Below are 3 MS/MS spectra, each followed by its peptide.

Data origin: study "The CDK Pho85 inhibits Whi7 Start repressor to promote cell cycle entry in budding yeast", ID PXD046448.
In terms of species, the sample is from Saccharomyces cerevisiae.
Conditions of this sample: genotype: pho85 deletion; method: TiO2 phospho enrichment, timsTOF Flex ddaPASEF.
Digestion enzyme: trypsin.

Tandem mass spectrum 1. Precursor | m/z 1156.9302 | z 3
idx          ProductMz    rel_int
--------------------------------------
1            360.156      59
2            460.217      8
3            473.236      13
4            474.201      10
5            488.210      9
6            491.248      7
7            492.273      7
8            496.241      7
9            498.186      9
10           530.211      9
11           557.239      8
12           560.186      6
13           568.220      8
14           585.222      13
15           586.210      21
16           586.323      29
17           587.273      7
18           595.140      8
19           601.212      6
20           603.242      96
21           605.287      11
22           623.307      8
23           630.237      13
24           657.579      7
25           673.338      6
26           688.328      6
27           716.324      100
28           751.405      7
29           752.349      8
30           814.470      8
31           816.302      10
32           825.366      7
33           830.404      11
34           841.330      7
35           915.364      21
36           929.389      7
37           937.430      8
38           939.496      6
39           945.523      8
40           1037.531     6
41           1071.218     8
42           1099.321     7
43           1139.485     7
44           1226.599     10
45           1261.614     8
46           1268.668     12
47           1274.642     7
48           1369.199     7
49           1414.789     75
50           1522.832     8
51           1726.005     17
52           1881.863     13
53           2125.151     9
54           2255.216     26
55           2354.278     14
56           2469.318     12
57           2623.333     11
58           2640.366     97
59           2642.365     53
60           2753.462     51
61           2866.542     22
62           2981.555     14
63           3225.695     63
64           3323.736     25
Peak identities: y6 = 623.307 | y13 = 1414.789 | y16 = 1726.005 | y21 = 2255.216 | y22 = 2354.278 | y23 = 2469.318 | y25 = 2640.366 | y26 = 2753.462 | y27 = 2866.542 | y28 = 2981.555 | y30 = 3225.695 | b4 = 488.210 | b5 = 603.242 | b6 = 716.324 | y6-H2O = 605.287 | y25-NH3 = 2623.333 | b5-NH3 = 586.210 | a4 = 460.217 | a6 = 688.328 | internal PFD = 360.156 | internal PFDL = 473.236 | internal NPFD = 474.201 | internal PFDLL = 586.323
Peptide call: [Acetyl]-SNPFDLLGNDVEDADVVVLPPKEIVKSNTSSK
Reliability: fairly confident, 90%
Modifications: acetylation on the N-terminus
Calculated monoisotopic mass: 3467.7672 Da
Protein: Suppressor protein STM1 (STM1, P39015)
Precursor neutral mass: 3467.769 Da

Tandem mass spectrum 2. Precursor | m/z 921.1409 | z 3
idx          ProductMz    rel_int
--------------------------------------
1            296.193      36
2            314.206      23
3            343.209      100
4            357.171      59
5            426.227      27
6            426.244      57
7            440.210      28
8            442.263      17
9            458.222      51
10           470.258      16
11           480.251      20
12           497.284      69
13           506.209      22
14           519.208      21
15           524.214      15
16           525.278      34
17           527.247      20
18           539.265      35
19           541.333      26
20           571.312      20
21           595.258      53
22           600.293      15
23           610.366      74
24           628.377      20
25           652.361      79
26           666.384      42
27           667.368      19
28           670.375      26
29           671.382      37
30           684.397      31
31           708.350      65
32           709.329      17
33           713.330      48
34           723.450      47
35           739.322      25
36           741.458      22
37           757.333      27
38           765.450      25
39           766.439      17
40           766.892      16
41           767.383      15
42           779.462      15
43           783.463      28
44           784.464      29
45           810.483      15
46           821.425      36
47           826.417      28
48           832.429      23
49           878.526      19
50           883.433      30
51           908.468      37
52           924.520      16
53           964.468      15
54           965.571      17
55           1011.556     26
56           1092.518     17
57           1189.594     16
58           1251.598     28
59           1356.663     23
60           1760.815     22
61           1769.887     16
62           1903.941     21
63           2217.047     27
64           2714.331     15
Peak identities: y3 = 343.209 | y4 = 524.214 | y5 = 595.258 | y6 = 708.350 | y7 = 821.425 | y8 = 908.468 | b3 = 314.206 | b5 = 541.333 | b6 = 670.375 | b7 = 783.463 | y4-H3PO4 = 426.244 | y4-H2O = 506.209 | y5-H3PO4 = 497.284 | y6-H3PO4 = 610.366 | y7-H3PO4 = 723.450 | y8-H3PO4 = 810.483 | y9-H3PO4 = 924.520 | y10-H3PO4 = 1011.556 | y10-NH3 = 1092.518 | y13-H3PO4 = 1356.663 | y16-H2O = 1760.815 | b3-H2O = 296.193 | b6-H2O = 652.361 | b7-H2O = 765.450 | b7-NH3 = 766.439 | b8-H2O = 878.526 | b9-H2O = 965.571 | internal PNLD = 440.210 | internal LTIN = 442.263 | internal TINE = 458.222 | internal INEL = 470.258
Peptide call: VLTINELISPNLDTESNSLLAT[Phospho]PAR
Reliability: confident, 99%
Modifications: phosphorylation on T22
Calculated monoisotopic mass: 2760.3947 Da
Protein: Protein SRL3 (SRL3, P36167)
Precursor neutral mass: 2760.401 Da

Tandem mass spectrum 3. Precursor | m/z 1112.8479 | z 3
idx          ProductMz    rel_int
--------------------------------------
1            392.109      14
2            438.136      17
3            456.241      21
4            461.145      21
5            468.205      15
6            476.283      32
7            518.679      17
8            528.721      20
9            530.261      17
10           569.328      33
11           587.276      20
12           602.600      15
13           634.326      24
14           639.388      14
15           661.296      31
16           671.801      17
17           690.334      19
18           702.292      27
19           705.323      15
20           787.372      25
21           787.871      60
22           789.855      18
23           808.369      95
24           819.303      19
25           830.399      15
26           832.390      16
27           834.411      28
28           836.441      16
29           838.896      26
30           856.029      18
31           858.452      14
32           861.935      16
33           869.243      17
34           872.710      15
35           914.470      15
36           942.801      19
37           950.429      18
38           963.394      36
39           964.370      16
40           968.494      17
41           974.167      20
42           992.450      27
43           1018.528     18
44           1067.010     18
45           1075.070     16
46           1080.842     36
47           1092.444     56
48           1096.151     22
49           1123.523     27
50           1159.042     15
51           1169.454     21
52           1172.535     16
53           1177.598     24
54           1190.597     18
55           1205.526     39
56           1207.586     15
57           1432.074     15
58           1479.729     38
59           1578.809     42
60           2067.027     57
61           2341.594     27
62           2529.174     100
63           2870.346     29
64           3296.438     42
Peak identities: y6 = 705.323 | y8 = 963.394 | y9 = 1092.444 | y10 = 1205.526 | y14 2+ = 787.372 | y19 = 2067.027 | y23 = 2529.174 | b5 = 530.261 | b6 = 661.296 | b7 = 808.369 | b9 = 992.450 | b15 2+ = 838.896 | b11-H3PO4 = 1172.535 | b14-H3PO4 = 1479.729 | b15-H3PO4 = 1578.809
Peptide call: SKNAEMFPSPT[Phospho]PPLVSPTAVIEEENDDSVR
Reliability: fairly confident, 85%
Alternatives: SKNAEMFPS[Phospho]PTPPLVSPTAVIEEENDDSVR (doubtful, 5%)
Too few site-determining ions to place the modification firmly.
Modifications: phosphorylation on T11
Calculated monoisotopic mass: 3335.5269 Da
Protein: Protein SRL3 (SRL3, P36167)
Precursor neutral mass: 3335.522 Da